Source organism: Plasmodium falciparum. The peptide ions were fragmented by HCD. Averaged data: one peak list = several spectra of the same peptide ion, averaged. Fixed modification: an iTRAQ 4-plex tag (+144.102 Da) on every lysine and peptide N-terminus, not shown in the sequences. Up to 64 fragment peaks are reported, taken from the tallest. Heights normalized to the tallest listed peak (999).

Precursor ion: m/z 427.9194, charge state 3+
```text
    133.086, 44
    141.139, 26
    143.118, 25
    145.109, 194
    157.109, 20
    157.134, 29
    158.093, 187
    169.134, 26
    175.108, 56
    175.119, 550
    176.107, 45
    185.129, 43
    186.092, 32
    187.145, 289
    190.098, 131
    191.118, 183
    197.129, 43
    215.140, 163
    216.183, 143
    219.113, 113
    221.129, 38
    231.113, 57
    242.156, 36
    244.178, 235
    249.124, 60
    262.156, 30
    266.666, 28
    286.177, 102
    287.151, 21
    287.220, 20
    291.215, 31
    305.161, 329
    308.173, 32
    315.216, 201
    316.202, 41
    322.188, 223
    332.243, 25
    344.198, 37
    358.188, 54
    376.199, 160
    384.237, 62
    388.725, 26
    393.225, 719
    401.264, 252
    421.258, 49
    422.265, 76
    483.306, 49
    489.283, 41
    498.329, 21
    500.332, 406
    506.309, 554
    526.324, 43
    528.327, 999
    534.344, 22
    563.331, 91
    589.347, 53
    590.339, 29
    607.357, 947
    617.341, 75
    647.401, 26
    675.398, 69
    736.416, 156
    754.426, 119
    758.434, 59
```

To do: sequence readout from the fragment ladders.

The precursor is at m/z 427.9194, its charge is 3+, and its neutral mass is 1280.736 Da.

y series, read from the C-terminus, beginning at water plus a proton (19.018):
y1 175.119: +156.101 = R
y2 322.188: +147.069 = F
y3 393.225: +71.037 = A
y4 506.309: +113.084 = L/I
y5 607.357: +101.048 = T
y6 754.426: +147.069 = F
Between the last y ion and the whole peptide (MH+): 527.32 = an open gap

The b-ion series, read from the N-terminus, with a start of 1.007 (one proton):
b1 244.178: +243.171 = V with the terminal +144.10
b2 315.216: +71.038 = A
b4 528.327: +213.111 = a mass that would fit G + R, or N + V
b5 675.398: +147.071 = F

Together the steps give VA[213.111 Da]FTLAFR, with each open stretch written as its mass. L is written for L/I.

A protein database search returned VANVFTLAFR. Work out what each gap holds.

NV accounts for the 213.111 gap (calc. 213.111).
The peptide's calculated mass is 1280.736 Da.

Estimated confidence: confident
Fragment assignments:
| m/z | ion |
|---|---|
| 145.109 | cleaved tag |
| 157.109 | y1-H2O |
| 157.134 | LA-CO internal |
| 158.093 | y1-NH3 |
| 175.119 | y1 |
| 185.129 | LA internal |
| 187.145 | TL-CO internal |
| 191.118 | AF-CO internal |
| 197.129 | TL-H2O internal |
| 215.140 | TL internal |
| 216.183 | a1 |
| 219.113 | AF internal |
| 221.129 | FT-CO internal |
| 231.113 | FT-H2O internal |
| 244.178 | b1 |
| 249.124 | FT internal |
| 286.177 | TLA internal |
| 287.220 | a2 |
| 305.161 | y2-NH3 |
| 315.216 | b2 |
| 322.188 | y2 |
| 376.199 | y3-NH3 |
| 393.225 | y3 |
| 401.264 | a3 |
| 489.283 | y4-NH3 |
| 500.332 | a4 |
| 506.309 | y4 |
| 528.327 | b4 |
| 589.347 | y5-H2O |
| 607.357 | y5 |
| 647.401 | a5 |
| 675.398 | b5 |
| 736.416 | y6-H2O |
| 754.426 | y6 |
| 758.434 | b6-H2O |